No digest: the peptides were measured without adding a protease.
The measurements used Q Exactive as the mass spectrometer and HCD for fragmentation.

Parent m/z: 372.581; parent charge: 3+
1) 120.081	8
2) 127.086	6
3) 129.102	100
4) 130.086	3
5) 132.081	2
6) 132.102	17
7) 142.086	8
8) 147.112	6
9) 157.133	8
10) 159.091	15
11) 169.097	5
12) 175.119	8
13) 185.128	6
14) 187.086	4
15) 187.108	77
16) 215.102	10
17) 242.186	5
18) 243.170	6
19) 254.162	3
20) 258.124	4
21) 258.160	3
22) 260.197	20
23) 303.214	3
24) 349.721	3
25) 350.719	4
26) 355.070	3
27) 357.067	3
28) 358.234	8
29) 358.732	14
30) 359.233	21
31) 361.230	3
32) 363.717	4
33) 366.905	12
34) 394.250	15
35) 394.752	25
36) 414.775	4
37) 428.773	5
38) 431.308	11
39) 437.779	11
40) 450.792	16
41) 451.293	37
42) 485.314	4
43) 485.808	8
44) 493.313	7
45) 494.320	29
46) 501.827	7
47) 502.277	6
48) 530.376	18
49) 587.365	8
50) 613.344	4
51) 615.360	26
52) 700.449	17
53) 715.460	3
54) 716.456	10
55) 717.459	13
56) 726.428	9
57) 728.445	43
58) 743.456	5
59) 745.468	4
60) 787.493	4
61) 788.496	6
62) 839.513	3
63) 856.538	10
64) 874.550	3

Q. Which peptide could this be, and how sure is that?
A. KIMEIKLIK [90%]

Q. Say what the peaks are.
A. 147.11 is y1, 260.20 is y2, 874.55 is y7, 437.78 is y7 2+, 494.32 is y8 2+, 242.19 is b2, 502.28 is b4, 615.36 is b5, 743.46 is b6, 856.54 is b7, 428.77 is b7 2+, 485.31 is b8 2+, 129.10 is y1-H2O, 130.09 is y1-NH3, 243.17 is y2-NH3, 485.81 is y8-NH3 2+, 726.43 is b6-NH3, 363.72 is b6-NH3 2+, 839.51 is b7-NH3, 587.37 is a5, 715.46 is a6, 366.91 is prec-NH3 3+